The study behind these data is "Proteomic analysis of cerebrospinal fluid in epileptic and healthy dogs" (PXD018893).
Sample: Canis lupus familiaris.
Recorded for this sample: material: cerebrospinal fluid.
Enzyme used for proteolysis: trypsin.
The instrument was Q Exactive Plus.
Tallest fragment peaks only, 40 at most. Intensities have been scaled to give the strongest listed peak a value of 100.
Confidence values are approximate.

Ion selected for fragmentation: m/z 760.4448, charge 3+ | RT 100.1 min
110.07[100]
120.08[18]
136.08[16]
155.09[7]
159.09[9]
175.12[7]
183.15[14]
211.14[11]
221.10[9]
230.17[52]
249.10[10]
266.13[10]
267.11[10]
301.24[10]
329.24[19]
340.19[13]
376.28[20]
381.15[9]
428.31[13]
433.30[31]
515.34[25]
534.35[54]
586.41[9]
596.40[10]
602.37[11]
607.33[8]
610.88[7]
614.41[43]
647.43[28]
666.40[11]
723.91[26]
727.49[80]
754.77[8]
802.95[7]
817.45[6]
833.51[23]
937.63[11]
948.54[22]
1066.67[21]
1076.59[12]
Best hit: [TMT6plex]-VVSVLPIEHQDWLTGK[TMT6plex] (prob. 99%)
Chemical formula: C100[13C]8H173N23[15N]2O28; Theoretical neutral mass: 2278.3091 Da; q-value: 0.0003; Observed mass: 2278.313 Da; Residues whose order the peaks leave open: P6-I7
Annotated peaks:
110.07[100] <immonium H>
120.08[18] <n/a>
136.08[16] <n/a>
155.09[7] <n/a>
159.09[9] <immonium W>
175.12[7] <n/a>
183.15[14] <LP-CO internal>
211.14[11] <LP internal>
221.10[9] <n/a>
230.17[52] <tag ion>
249.10[10] <EH-H2O internal>
266.13[10] <HQ internal>
267.11[10] <EH internal>
301.24[10] <a1>
329.24[19] <b1>
340.19[13] <PIE internal>
376.28[20] <y1>
381.15[9] <HQD internal>
428.31[13] <b2>
433.30[31] <y2>
515.34[25] <b3>
534.35[54] <y3>
586.41[9] <a4>
596.40[10] <b4-H2O>
602.37[11] <b9²⁺>
607.33[8] <y8²⁺>
610.88[7] <n/a>
614.41[43] <b4>
647.43[28] <y4>
666.40[11] <b10²⁺>
723.91[26] <b11²⁺>
727.49[80] <b5>
754.77[8] <prec-NH3³⁺>
802.95[7] <n/a>
817.45[6] <n/a>
833.51[23] <y5>
937.63[11] <b7>
948.54[22] <y6>
1066.67[21] <b8>
1076.59[12] <y7>